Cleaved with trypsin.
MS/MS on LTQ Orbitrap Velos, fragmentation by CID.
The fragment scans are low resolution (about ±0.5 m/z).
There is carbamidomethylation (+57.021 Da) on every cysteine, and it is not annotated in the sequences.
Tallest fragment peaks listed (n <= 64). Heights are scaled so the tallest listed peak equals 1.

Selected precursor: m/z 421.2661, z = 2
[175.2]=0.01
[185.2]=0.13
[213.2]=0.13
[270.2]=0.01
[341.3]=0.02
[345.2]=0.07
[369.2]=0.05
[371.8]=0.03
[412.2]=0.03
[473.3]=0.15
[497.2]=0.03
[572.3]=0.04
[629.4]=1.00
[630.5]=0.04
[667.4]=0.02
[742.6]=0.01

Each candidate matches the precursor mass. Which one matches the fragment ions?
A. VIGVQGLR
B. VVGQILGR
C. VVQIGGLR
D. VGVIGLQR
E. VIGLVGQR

(A)
Per candidate, the matched b and y ions number 12 for A, 6 for B, 6 for C, 6 for D and 8 for E.

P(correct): 0.99
Marked peaks: 175.2 [y1 +R], 345.2 [y3 +GL], 473.3 [y4 +Q], 572.3 [y5 +V], 629.4 [y6 +G], 371.8 [y7^2 +I], 213.2 [b2 +VI], 369.2 [b4 +GV], 497.2 [b5 +Q], 667.4 [b7 +GL], 185.2 [a2], 341.3 [a4], 412.2 [precursor-H2O^2], 630.5 [y6+i]